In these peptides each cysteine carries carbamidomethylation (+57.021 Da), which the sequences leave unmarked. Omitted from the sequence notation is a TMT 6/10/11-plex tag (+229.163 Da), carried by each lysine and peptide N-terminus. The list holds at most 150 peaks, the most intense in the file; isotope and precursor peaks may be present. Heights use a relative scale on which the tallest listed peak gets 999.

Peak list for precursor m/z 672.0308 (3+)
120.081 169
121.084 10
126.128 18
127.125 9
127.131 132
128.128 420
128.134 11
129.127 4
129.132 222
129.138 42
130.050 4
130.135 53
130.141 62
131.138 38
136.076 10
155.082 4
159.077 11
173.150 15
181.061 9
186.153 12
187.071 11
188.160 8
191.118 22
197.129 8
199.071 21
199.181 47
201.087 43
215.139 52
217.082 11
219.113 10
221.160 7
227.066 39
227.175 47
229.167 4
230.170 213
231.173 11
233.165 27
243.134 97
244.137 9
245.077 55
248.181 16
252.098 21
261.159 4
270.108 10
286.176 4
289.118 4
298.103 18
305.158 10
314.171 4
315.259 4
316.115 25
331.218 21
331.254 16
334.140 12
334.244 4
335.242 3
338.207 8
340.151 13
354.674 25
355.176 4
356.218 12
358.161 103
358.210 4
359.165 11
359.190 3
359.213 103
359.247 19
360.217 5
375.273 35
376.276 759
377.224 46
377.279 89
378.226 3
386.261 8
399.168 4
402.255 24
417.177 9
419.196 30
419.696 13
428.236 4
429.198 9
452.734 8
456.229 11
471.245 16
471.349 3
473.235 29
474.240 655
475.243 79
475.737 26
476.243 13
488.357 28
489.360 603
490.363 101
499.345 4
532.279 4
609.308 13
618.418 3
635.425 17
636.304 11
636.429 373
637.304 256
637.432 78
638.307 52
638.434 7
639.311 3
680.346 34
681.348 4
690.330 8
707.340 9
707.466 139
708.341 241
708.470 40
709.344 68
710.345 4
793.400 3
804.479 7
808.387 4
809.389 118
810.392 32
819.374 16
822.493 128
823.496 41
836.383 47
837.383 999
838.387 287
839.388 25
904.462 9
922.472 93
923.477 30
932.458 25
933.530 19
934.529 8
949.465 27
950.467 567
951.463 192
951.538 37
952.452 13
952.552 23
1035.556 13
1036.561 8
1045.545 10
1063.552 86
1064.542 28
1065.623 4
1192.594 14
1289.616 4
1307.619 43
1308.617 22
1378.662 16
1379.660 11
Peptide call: EN(+0.98)YAELLEDAFLK - 99%
Modifications: deamidation on N2; Elemental formula: C87[13C]8H146N16[15N]2O29; Calculated monoisotopic mass: 2013.0712 Da; Precursor mass error: -0.3 ppm; Matched intensity: 93%; Protein's organism: Homo sapiens; Observed mass: 2013.071 Da; Residues the ladder does not order: none
Peak annotations: Imm-F 120.081 | Imm-F isotope 121.084 | reporter ion 126.128 | reporter ion 127.125 | reporter ion 127.131 | reporter ion 128.128 | reporter ion 128.134 | reporter ion 129.127 | reporter ion 129.132 | reporter ion 129.138 | reporter ion 130.135 | reporter ion 130.141 | reporter ion 131.138 | Imm-Y 136.076 | DA-CO internal 159.077 | DA internal 187.071 | AF-CO internal 191.118 | LL-CO internal 199.181 | AE internal 201.087 | EL-CO internal 215.139 | ED-CO internal 217.082 | AF internal 219.113 | ED-H2O internal 227.066 | LL internal 227.175 | whole tag 230.170 | whole tag isotope 231.173 | FL-CO internal 233.165 | EL internal 243.134 | EL internal isotope 244.137 | ED internal 245.077 | FL internal 261.159 | EDA-H2O internal 298.103 | AEL internal 314.171 | EDA internal 316.115 | a1 331.218 | DAF internal 334.140 | ELL-H2O internal 338.207 | LED-H2O internal 340.151 | ELL internal 356.218 | LED internal 358.161 | LED internal isotope 359.165 | b1 359.213 | y1-NH3 359.247 | b1 isotope 360.217 | y1 376.276 | y1 isotope 377.279 | LEDA internal 429.198 | b2-H2O 456.229 | LLED internal 471.245 | y2-H2O 471.349 | b2 474.240 | b2 isotope 475.243 | b2 2nd isotope 476.243 | y2 489.360 | y2 isotope 490.363 | a3 609.308 | y3-H2O 618.418 | y3 636.429 | b3 637.304 | y3 isotope 637.432 | b3 isotope 638.307 | y3 2nd isotope 638.434 | b3 2nd isotope 639.311 | a4 680.346 | a4 isotope 681.348 | b4-H2O 690.330 | y4 707.466 | b4 708.341 | y4 isotope 708.470 | b4 isotope 709.344 | b4 2nd isotope 710.345 | y5-H2O 804.479 | a5 809.389 | a5 isotope 810.392 | b5-H2O 819.374 | y5 822.493 | y5 isotope 823.496 | b5 837.383 | b5 isotope 838.387 | b5 2nd isotope 839.388 | a6 922.472 | a6 isotope 923.477 | b6-H2O 932.458 | y6-H2O 933.530 | y6-H2O isotope 934.529 | b6 950.467 | b6 isotope 951.463 | y6 951.538 | a7 1035.556 | a7 isotope 1036.561 | b7-H2O 1045.545 | b7 1063.552 | b8 1192.594 | b9-H2O 1289.616 | b9 1307.619 | b9 isotope 1308.617 | b10 1378.662 | b10 isotope 1379.660

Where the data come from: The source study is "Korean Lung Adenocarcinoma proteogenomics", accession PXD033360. Species of origin: Homo sapiens. Digest: trypsin. The peptide ions were fragmented by HCD; the mass spectrometer was Q Exactive.